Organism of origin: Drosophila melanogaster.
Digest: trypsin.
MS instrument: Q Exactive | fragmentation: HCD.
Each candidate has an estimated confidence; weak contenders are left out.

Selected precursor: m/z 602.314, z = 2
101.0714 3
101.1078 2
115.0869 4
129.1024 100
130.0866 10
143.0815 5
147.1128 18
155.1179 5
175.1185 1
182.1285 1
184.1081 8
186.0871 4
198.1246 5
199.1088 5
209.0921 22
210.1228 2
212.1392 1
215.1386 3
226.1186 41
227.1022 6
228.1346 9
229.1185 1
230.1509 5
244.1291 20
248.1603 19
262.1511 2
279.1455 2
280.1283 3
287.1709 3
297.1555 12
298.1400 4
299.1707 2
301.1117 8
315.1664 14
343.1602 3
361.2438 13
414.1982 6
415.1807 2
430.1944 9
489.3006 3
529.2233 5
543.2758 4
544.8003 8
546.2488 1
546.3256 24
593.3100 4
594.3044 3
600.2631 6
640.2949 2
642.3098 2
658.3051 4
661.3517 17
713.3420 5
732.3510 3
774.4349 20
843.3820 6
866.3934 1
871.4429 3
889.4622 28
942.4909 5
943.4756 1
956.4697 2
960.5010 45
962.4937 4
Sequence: DKADLDGQLTK
Match confidence: 0.99
Explained intensity: 82% | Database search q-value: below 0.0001 | Protein: Thioredoxin-2 (Trx2, Q9V429) | Species: Drosophila melanogaster | Measured neutral mass: 1202.613 Da
Interpreted peaks:
Q immonium: 101.0714
K immonium: 101.1078
y1-H2O: 129.1024
y1-NH3: 130.0866
y1: 147.1128
int. GQ: 186.0871
int. LT: 215.1386
b2-H2O: 226.1186
b2-NH3: 227.1022
int. DL: 229.1185
y2-H2O: 230.1509
b2: 244.1291
y2: 248.1603
a3: 287.1709
b3-H2O: 297.1555
b3-NH3: 298.1400
int. GQL: 299.1707
int. DGQ: 301.1117
b3: 315.1664
y3: 361.2438
int. LDGQ: 414.1982
int. ADLD: 415.1807
b4: 430.1944
y4: 489.3006
b5: 543.2758
y10++: 544.8003
y5: 546.3256
precursor-H2O++: 593.3100
b6-H2O: 640.2949
b6: 658.3051
y6: 661.3517
y7: 774.4349
b8: 843.3820
y8-H2O: 871.4429
y8: 889.4622
y9-H2O: 942.4909
y9-NH3: 943.4756
b9: 956.4697
y9: 960.5010